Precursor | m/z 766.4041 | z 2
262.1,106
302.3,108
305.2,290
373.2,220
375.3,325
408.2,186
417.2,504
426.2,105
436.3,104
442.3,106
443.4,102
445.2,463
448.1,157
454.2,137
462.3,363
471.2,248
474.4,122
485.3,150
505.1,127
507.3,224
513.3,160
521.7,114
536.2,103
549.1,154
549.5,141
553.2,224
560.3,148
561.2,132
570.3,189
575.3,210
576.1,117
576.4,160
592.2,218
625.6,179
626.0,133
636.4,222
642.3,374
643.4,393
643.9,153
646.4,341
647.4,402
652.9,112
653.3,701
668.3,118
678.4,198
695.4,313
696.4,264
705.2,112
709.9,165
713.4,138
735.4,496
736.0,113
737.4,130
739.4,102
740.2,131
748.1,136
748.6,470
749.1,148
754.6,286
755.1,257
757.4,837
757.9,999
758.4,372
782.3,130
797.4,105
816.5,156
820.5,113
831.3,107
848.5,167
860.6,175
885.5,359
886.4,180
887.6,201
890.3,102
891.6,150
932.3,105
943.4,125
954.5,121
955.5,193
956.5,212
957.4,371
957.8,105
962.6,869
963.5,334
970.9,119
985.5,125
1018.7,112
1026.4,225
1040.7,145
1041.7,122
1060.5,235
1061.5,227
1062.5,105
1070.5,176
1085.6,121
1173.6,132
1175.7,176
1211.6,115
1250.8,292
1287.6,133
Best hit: VEGANVNLGGFVIDK 99%
Theoretical neutral mass: 1530.8042 Da
Error: -6.9 ppm
Intensity explained: 21%
Bond coverage: 9 of 14
Protein match: Phospholipid scramblase (AB1Y20_006117, A0AB34J527)
Position in protein: 98-112
Protein's organism: Prymnesium parvum
Measured neutral mass: 1530.794 Da
Assigned peaks: {"y9": 962.6, "precursor-H2O++": 757.4, "y7": 735.4, "y9 iso1": 963.5, "y3": 375.3, "b5": 471.2, "b6-NH3": 553.2, "y6": 678.4, "b6": 570.3, "y11": 1175.7, "y8": 848.5, "b5-NH3": 454.2, "y4": 474.4, "y2": 262.1, "b8": 797.4}

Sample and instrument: The sample is from Prymnesium parvum. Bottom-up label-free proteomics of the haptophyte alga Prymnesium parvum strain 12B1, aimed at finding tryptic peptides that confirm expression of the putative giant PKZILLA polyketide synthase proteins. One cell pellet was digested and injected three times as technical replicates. Recorded for this sample: strain: 12B1; material: lyophilized cell pellet; extract: tryptic peptides (urea/SDS lysate). enzyme=trypsin. The instrument was Orbitrap Fusion, and the fragmentation method was CID. MS2 resolution: low (0.5 m/z tolerance).